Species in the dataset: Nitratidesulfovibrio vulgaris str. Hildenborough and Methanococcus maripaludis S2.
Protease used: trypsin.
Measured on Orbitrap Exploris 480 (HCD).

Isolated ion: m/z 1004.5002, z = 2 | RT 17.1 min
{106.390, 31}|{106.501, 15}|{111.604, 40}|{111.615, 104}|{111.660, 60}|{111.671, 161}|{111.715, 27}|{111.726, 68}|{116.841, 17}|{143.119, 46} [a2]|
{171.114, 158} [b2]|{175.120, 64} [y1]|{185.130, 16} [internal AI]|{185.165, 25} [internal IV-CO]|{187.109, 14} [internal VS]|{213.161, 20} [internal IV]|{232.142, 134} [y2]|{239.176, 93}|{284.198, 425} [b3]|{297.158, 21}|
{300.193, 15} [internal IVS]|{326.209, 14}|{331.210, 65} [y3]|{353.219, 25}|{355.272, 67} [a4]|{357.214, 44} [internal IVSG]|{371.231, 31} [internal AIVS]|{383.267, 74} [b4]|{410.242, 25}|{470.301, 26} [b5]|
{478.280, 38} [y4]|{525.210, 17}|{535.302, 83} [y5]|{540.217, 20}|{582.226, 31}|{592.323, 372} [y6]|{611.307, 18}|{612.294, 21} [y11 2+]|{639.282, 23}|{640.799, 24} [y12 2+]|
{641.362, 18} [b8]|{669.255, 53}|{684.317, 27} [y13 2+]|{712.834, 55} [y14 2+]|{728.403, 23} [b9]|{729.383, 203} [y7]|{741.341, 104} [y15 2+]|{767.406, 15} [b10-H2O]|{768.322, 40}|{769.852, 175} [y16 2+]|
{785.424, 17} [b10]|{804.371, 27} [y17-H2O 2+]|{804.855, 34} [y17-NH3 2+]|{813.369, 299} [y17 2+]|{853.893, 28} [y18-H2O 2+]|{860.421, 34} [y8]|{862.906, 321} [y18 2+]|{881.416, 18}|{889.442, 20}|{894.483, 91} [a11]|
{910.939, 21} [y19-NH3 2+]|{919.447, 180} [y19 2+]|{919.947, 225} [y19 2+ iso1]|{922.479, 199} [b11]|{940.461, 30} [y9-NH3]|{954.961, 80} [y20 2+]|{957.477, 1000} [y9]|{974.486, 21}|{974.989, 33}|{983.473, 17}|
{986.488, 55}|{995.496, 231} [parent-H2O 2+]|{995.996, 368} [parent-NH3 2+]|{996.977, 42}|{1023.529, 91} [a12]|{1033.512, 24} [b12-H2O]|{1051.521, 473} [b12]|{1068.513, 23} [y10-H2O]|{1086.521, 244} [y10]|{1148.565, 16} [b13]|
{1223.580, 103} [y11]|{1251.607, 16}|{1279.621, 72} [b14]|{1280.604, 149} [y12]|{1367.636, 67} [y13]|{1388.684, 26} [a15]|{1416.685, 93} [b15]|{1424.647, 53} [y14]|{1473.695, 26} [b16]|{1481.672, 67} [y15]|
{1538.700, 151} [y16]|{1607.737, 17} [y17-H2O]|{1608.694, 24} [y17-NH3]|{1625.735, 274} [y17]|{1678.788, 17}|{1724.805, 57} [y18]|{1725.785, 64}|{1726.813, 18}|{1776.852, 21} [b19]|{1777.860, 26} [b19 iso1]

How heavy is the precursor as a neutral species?
The value is 2006.986 Da, the product of (m/z − 1.00728) and 2.

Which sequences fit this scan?
1. VAIVSGGGSGHEPMHGGFVGR (confidence 99%)

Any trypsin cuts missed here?
No missed sites.

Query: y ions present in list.
y1, y2, y3, y4, y5, y6, y7, y8, y9, y10, y11, y12, y13, y14, y15, y16, y17, y18, y19 and y20.